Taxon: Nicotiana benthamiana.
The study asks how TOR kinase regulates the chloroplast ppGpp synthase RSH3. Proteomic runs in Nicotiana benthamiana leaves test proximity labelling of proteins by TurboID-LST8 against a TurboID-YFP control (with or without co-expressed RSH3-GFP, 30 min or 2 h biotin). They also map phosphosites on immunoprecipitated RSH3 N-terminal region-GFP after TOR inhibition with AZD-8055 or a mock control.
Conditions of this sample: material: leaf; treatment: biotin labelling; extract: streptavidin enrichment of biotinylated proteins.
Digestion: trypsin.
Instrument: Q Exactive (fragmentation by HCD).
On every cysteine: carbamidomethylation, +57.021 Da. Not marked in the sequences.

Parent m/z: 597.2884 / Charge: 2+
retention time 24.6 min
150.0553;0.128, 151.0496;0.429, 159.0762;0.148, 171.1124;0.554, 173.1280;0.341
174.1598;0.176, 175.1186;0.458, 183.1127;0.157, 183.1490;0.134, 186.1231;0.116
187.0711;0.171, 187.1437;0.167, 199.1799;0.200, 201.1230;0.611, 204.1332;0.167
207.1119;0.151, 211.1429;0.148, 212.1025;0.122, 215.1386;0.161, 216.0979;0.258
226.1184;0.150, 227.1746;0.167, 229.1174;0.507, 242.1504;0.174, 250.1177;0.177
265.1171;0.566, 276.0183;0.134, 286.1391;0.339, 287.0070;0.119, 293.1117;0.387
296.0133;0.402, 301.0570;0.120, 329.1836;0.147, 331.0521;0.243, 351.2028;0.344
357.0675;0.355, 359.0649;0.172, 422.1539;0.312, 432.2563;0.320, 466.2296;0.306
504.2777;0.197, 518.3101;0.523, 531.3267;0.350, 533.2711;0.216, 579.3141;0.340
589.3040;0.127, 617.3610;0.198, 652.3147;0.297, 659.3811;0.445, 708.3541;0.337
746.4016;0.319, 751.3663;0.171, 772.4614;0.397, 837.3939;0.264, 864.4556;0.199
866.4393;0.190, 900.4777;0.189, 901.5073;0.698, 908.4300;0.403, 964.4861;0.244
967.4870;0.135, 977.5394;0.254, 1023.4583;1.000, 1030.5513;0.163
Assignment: AVDAEELDFGK
Reliability: 99%
PTMs: none
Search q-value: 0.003
Termini: one end was not made by the enzyme
Residues whose order the peaks leave open: A1-V2, G10-K11
Assigned peaks:
150.0553;0.128 (?), 151.0496;0.429 (?), 159.0762;0.148 (?), 171.1124;0.554 (b2), 173.1280;0.341 (?)
174.1598;0.176 (?), 175.1186;0.458 (?), 183.1127;0.157 (?), 183.1490;0.134 (?), 186.1231;0.116 (y2-H2O)
187.0711;0.171 (?), 187.1437;0.167 (?), 199.1799;0.200 (?), 201.1230;0.611 (?), 204.1332;0.167 (y2)
207.1119;0.151 (?), 211.1429;0.148 (?), 212.1025;0.122 (?), 215.1386;0.161 (?), 216.0979;0.258 (?)
226.1184;0.150 (?), 227.1746;0.167 (?), 229.1174;0.507 (?), 242.1504;0.174 (?), 250.1177;0.177 (?)
265.1171;0.566 (?), 276.0183;0.134 (?), 286.1391;0.339 (b3), 287.0070;0.119 (?), 293.1117;0.387 (?)
296.0133;0.402 (?), 301.0570;0.120 (?), 329.1836;0.147 (?), 331.0521;0.243 (?), 351.2028;0.344 (y3)
357.0675;0.355 (?), 359.0649;0.172 (?), 422.1539;0.312 (?), 432.2563;0.320 (?), 466.2296;0.306 (y4)
504.2777;0.197 (?), 518.3101;0.523 (?), 531.3267;0.350 (?), 533.2711;0.216 (?), 579.3141;0.340 (y5)
589.3040;0.127 (?), 617.3610;0.198 (?), 652.3147;0.297 (?), 659.3811;0.445 (?), 708.3541;0.337 (y6)
746.4016;0.319 (?), 751.3663;0.171 (?), 772.4614;0.397 (?), 837.3939;0.264 (y7), 864.4556;0.199 (?)
866.4393;0.190 (?), 900.4777;0.189 (?), 901.5073;0.698 (?), 908.4300;0.403 (y8), 964.4861;0.244 (?)
967.4870;0.135 (?), 977.5394;0.254 (?), 1023.4583;1.000 (y9), 1030.5513;0.163 (?)